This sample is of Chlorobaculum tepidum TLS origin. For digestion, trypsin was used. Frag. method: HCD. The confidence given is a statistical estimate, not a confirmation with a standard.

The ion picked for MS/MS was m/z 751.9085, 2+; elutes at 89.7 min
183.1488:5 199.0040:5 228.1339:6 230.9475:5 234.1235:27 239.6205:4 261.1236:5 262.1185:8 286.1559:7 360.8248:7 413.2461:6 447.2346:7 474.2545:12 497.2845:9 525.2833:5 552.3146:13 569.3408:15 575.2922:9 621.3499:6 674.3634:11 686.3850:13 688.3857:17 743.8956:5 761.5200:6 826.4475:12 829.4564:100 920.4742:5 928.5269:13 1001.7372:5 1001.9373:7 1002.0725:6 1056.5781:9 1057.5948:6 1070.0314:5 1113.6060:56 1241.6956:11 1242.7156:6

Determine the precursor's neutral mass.
(m/z − 1.00728) × 2 = 1501.802 Da.

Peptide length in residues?
Length: 13 residues.

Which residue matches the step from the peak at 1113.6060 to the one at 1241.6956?
Observed difference: 128.0896. Matching residue: lysine (K). Residue mass: 128.0950.

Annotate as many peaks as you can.
228.13 (internal-QV), 234.12 (a(2)), 261.12 (internal-PY), 262.12 (b(2)), 447.23 (b(4)), 552.31 (y(5)-NH3), 569.34 (y(5)), 575.29 (b(5)), 621.35 (y(11)^2), 674.36 (b(6)), 829.46 (y(7)), 928.53 (y(8)), 1056.58 (y(9)), 1113.61 (y(10)), 1241.70 (y(11))

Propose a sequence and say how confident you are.
NFKGQVPYPPVTR, near certain, 99%

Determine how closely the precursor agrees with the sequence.
The calculated m/z equals 751.9094; accordingly, the error equals -1.1 ppm.

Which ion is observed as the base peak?
The peak at m/z 829.4564 is the ion y(7), which here means the last 7 residues (PYPPVTR), charge 1+.

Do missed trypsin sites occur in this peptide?
1: after K3.